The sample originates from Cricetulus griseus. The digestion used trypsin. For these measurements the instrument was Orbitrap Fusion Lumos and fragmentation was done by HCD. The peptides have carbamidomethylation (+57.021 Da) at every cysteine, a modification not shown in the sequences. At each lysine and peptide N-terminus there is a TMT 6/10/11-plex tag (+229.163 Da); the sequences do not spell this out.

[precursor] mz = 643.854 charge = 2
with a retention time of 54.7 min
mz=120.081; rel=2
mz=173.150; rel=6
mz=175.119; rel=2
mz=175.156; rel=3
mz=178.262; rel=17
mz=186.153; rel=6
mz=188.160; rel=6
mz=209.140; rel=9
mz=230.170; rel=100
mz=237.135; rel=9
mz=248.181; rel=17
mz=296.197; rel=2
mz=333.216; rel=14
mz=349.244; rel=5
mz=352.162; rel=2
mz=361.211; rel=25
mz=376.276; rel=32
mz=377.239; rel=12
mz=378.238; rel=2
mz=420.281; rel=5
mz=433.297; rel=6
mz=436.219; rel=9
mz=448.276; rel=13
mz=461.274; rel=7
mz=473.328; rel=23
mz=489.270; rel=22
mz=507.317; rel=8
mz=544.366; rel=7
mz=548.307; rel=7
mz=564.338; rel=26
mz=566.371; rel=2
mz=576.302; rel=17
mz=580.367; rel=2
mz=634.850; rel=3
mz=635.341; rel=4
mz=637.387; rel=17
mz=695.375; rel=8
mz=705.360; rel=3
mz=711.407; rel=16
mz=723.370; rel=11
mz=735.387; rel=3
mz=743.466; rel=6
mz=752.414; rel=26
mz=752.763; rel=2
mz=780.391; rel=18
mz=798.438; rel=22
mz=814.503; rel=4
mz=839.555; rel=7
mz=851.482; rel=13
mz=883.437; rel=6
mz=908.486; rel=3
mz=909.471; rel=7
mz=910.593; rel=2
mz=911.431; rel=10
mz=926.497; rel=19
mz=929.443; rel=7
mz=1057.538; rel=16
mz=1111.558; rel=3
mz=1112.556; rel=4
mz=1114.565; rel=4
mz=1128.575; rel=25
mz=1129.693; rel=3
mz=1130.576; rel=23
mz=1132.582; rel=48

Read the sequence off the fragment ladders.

The precursor, m/z 643.854 with charge state 2+, has neutral mass 1285.693 Da.

With water plus a proton (19.018) as the starting point, the y ladder from the C-terminus reads:
y1 376.276: +357.258 = K(+229.16)
y2 507.317: +131.041 = M
y3 564.338: +57.021 = G
y4 711.407: +147.069 = F
y5 798.438: +87.031 = S
y6 926.497: +128.059 = Q
Beyond the last y ion, up to the whole peptide (MH+): 360.20 = M with the terminal +229.16

b ions read from the N-terminal end; the starting point is a proton (1.007):
b1 361.211: +360.204 = M with the terminal +229.16
b2 489.270: +128.059 = Q
b3 576.302: +87.032 = S
b4 723.370: +147.068 = F
b5 780.391: +57.021 = G
b6 911.431: +131.040 = M
Step from the last b ion to MH+ less water: 357.26 = K(+229.16)

So the match is MQSFGMK, and its mass works out to 1285.693 Da.

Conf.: 0.99
Fragment assignments: 120.081: F immonium, 230.170: intact tag, 333.216: a1, 361.211: b1, 376.276: y1, 461.274: a2, 489.270: b2, 507.317: y2, 548.307: a3, 564.338: y3, 576.302: b3, 634.850: prec-H2O++, 635.341: prec-NH3++, 695.375: a4, 705.360: b4-H2O, 711.407: y4, 723.370: b4, 780.391: b5, 798.438: y5, 883.437: a6, 908.486: y6-H2O, 909.471: y6-NH3, 911.431: b6, 926.497: y6